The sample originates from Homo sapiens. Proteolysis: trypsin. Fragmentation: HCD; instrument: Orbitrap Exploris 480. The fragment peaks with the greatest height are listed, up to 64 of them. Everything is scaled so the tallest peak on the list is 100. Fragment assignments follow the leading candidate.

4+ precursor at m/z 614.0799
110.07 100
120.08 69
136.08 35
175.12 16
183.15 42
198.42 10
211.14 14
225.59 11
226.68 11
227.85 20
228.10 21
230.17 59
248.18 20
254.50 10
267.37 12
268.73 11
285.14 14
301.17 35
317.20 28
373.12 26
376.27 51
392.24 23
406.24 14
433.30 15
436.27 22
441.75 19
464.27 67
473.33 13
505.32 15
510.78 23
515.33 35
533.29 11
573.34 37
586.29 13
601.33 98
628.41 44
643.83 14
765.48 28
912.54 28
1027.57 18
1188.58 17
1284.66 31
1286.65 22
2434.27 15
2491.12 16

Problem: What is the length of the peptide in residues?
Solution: It has 19 residues.

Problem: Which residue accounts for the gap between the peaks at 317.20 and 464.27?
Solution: They sit 147.07 apart, and that matches phenylalanine (F) (residue mass 147.07).

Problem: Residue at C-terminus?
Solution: R, arginine.

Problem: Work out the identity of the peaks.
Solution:
110.07	Imm-H
120.08	Imm-F
175.12	y1
183.15	internal-PL-CO
211.14	internal-PL
230.17	tag ion
301.17	b3²⁺
317.20	b1
373.12	internal-PC(cam)D
406.24	b5²⁺
436.27	a2
441.75	b6²⁺
464.27	b2
515.33	y4
573.34	a3
601.33	b3
628.41	y5
765.48	y6
912.54	y7
1027.57	y8
1284.66	y10

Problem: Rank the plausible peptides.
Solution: (tmt)-SFHPLASSLPC(cam)DFHLLNLR
Reliability: near certain
Also possible: none found

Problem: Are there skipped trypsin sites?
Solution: Missed sites: 0.

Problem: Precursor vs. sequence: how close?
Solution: m/z calculated: 614.0795. Resulting error: +0.7 ppm.

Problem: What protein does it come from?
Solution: Alpha-mannosidase 2x (MAN2A2, P49641), residues 1040 to 1058.

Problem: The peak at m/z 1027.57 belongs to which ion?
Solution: m/z 1027.57 = y8; the last 8 residues (DFHLLNLR), charge 1+.